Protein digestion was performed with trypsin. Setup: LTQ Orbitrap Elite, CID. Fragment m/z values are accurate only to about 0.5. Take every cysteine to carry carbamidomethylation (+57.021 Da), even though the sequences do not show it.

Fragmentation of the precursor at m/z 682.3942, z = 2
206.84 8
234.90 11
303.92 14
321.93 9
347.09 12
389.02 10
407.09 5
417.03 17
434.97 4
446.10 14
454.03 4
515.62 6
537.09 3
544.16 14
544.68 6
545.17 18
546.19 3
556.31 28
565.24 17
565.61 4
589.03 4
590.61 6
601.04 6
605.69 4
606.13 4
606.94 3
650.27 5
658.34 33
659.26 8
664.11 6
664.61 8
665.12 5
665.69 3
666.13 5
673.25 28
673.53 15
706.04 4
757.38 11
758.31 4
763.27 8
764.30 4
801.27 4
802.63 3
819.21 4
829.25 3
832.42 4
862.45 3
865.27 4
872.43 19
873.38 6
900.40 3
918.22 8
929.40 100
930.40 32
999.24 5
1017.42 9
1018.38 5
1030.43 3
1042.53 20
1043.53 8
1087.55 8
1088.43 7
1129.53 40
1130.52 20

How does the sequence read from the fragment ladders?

The precursor ion at m/z 682.3942 carries charge 2+, so its neutral mass is 1362.774 Da.

y series, reading in from the C-terminus, initial value water plus a proton (19.018):
y 347.09: +328.07 = a gap (residues unknown)
y 446.10: +99.01 = V
y 545.17: +99.07 = V
y 658.34: +113.17 = L/I
y 757.38: +99.04 = V
y 872.43: +115.05 = D
y 929.40: +56.97 = G
y 1042.53: +113.13 = L/I
y 1129.53: +87.00 = S
Step from the last y ion to MH+: 234.25 = a gap that fits A + Y, or F + S, or H + P, or M(+15.99) + S (order open)

b ladder from the N-terminus, baseline proton = 1.007:
b2 234.90: +233.89 = a gap that fits A + Y, or F + S, or H + P, or M(+15.99) + S (order open)
b3 321.93: +87.03 = S
b4 434.97: +113.04 = L/I
b 819.21: +384.24 = a gap (residues unknown)
b 918.22: +99.01 = V
b 1017.42: +99.20 = V
MH+ minus water minus the last b ion: 328.35 = a gap (residues unknown)

From these steps alone: {233.89}SLGDVLVV{328.07}. Leu and Ile weigh the same, so both are written L.

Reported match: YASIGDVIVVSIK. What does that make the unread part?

YA weighs 234.100, for the gap of 233.89.
SIK weighs 328.211, for the gap of 328.07.
Whole peptide: calculated 1362.776 Da, measured 1362.774.

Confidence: confident
Peak annotations: [(347.09, "y3"), (446.10, "y4"), (545.17, "y5"), (658.34, "y6"), (757.38, "y7"), (872.43, "y8"), (929.40, "y9"), (1042.53, "y10"), (1129.53, "y11"), (565.24, "y11^2"), (234.90, "b2"), (321.93, "b3"), (434.97, "b4"), (819.21, "b8"), (918.22, "b9"), (1017.42, "b10"), (556.31, "y11-18^2"), (303.92, "b3-18"), (417.03, "b4-18"), (589.03, "b6-18"), (801.27, "b8-18"), (900.40, "b9-18"), (407.09, "a4"), (673.25, "precursor-18^2"), (546.19, "y5 isotope"), (659.26, "y6 isotope"), (758.31, "y7 isotope"), (873.38, "y8 isotope"), (930.40, "y9 isotope"), (1018.38, "b10 isotope"), (1043.53, "y10 isotope"), (1130.52, "y11 isotope")]